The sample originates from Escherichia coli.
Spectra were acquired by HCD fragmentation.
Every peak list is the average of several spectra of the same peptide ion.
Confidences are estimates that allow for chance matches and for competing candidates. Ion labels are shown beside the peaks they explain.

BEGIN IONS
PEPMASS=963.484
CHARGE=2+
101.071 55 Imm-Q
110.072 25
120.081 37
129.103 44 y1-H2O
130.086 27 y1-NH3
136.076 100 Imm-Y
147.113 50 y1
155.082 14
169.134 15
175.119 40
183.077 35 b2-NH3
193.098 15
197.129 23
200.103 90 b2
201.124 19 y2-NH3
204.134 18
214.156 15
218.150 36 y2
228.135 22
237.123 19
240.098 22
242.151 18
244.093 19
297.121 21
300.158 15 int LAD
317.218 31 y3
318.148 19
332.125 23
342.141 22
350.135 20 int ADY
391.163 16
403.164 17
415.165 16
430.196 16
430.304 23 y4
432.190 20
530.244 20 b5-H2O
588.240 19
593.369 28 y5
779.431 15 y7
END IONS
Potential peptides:
#1 AQQGYANATELADYLVAK (0.90)
Modifications: none
Molecular formula: C85H132N22O29
Calculated mass: 1924.9531 Da
Species: Escherichia coli
Order not shown by the fragments: A1-Q2, Q3-L11, A12-D13